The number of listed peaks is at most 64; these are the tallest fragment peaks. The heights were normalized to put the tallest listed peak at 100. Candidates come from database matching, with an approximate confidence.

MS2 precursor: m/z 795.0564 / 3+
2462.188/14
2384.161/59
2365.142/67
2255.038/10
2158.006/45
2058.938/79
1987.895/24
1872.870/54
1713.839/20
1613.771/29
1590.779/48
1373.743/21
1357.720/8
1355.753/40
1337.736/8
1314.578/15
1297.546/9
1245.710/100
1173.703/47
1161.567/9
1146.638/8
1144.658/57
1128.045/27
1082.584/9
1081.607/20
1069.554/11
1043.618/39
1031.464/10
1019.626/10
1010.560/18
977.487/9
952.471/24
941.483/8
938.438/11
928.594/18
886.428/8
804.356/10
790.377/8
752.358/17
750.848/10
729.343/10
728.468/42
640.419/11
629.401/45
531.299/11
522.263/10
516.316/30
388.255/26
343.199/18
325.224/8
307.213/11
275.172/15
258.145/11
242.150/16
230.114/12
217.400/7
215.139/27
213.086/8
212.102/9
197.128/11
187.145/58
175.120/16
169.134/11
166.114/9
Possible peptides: {"KPVADC[Carbamidomethyl]VISVPC[Carbamidomethyl]FYTDAERR": "firm, 99%"}
Mods: carbamidomethylation on C6 and carbamidomethylation on C12
Chemical formula: C103H163N29O32S2
Calculated mass: 2382.1460 Da
Intensity explained: 23%
Bonds covered: 11 of 19
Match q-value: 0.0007
Observed mass: 2382.147 Da
Stretches of unproven order: C6-V7, S9-V10, P11-D16, A17-E18
Ion assignments:
  166.114 y2 2+
  175.120 y1
  307.213 b3-H2O
  325.224 b3
  531.299 y4
  750.848 y12 2+
  752.358 y19 3+
  1314.578 y10
  1613.771 y13
  1872.870 y15
  1987.895 y16
  2058.938 y17
  2158.006 y18
  2255.038 y19

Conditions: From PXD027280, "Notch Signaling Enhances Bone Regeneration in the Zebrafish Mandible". This sample is of Danio rerio origin. Experimental condition: material: regenerating mandible tissue. Protease used: trypsin. The peptides were measured on Q Exactive HF. Processing: isotope clusters collapsed and converted to charge 1; other peaks left as measured.